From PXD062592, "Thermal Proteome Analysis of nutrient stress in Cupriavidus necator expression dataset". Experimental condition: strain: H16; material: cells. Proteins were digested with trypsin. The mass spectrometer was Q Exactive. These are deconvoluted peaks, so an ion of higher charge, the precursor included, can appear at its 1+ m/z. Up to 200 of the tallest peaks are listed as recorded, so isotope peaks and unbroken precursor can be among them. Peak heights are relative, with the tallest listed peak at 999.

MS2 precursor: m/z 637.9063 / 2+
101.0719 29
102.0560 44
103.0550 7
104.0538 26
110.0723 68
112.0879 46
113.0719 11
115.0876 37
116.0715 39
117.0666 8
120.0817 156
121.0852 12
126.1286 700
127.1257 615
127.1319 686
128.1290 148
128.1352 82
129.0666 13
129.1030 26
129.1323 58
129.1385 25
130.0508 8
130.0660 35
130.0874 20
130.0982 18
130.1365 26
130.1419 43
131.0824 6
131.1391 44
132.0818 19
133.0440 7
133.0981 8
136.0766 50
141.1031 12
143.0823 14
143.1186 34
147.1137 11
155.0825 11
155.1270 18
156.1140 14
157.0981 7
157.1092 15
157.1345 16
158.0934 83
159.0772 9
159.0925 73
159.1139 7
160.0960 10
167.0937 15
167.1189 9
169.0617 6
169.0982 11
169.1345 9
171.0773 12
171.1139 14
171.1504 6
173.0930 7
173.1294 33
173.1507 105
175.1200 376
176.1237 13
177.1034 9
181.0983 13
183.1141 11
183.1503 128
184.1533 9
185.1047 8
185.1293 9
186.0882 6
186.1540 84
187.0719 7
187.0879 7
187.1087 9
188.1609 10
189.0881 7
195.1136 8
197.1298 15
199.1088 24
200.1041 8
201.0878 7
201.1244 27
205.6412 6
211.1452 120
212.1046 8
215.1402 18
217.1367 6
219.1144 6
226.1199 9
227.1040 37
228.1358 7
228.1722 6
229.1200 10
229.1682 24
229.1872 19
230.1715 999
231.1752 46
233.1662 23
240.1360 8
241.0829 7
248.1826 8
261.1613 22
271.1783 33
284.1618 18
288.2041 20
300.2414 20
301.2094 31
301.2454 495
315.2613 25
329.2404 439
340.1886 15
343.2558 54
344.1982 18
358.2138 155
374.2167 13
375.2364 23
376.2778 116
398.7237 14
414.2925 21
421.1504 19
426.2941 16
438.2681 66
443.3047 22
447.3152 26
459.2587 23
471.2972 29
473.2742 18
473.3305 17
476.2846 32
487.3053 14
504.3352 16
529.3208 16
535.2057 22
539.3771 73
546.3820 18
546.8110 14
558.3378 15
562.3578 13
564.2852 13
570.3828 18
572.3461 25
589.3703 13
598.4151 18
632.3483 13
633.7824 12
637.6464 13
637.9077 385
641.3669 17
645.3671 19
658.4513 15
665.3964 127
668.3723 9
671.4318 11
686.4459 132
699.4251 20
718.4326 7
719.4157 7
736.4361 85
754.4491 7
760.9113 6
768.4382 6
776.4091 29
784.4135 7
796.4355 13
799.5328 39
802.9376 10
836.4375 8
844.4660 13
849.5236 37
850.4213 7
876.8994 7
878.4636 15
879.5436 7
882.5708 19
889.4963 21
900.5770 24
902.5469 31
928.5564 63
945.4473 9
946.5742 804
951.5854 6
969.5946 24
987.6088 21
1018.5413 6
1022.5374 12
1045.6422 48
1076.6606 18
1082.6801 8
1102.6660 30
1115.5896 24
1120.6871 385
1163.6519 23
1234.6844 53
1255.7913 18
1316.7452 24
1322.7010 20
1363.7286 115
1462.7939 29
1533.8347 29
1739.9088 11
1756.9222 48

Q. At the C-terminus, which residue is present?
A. R = arginine.

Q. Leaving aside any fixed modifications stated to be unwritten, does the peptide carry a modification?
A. Yes, it is modified: a TMT 6/10/11-plex tag on the N-terminus.

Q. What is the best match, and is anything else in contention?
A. [+229.1629]-VPIFITSLR
ID confidence: 0.99
Competing matches: -

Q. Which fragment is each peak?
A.
intact tag: 230.1715
y8: 946.5742
tag reporter: 126.1286
tag reporter: 127.1319
tag reporter: 127.1257
a1: 301.2454
b1: 329.2404
precursor 2+: 637.9077
y1: 175.1200
imm(F): 120.0817
y3-NH3: 358.2138
tag reporter: 128.1290
b4: 686.4459
int. PI-CO: 183.1503
int. PI: 211.1452
y6: 736.4361
y1-NH3: 158.0934
tag reporter: 128.1352
b3: 539.3771
y8-H2O: 928.5564
tag reporter: 129.1323
imm(R-NH3): 112.0879
intact tag M+1: 231.1752
tag reporter: 131.1391
tag reporter: 130.1419
b5: 799.5328
y7: 849.5236
y2-NH3: 271.1783
int. SL-CO: 173.1294
y4: 476.2846
int. PIFI: 471.2972
int. SL: 201.1244
tag reporter: 130.1365
tag reporter: 129.1385
y5-NH3: 572.3461
b7-H2O: 969.5946
b6: 900.5770
y3: 375.2364
int. IF-CO: 233.1662
y4-NH3: 459.2587
int. IF: 261.1613
b7: 987.6088
y2: 288.2041
b6-H2O: 882.5708
int. IT: 215.1402
b2: 426.2941
int. IT-H2O: 197.1298
y1-H2O: 157.1092
a4: 658.4513
y1 M+1: 176.1237
y5: 589.3703
int. TS-H2O: 171.0773
imm(F) M+1: 121.0852
int. SL-H2O: 183.1141
int. PI-CO M+1: 184.1533
b8-H2O: 1082.6801
y6-NH3: 719.4157
int. TS: 189.0881
y6-H2O: 718.4326

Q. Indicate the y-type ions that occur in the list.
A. y1, y2, y3, y4, y5, y6, y7 and y8.

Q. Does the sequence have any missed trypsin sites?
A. No missed cleavages.

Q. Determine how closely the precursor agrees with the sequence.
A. The calculated m/z is 637.9053, so the error is +1.5 ppm.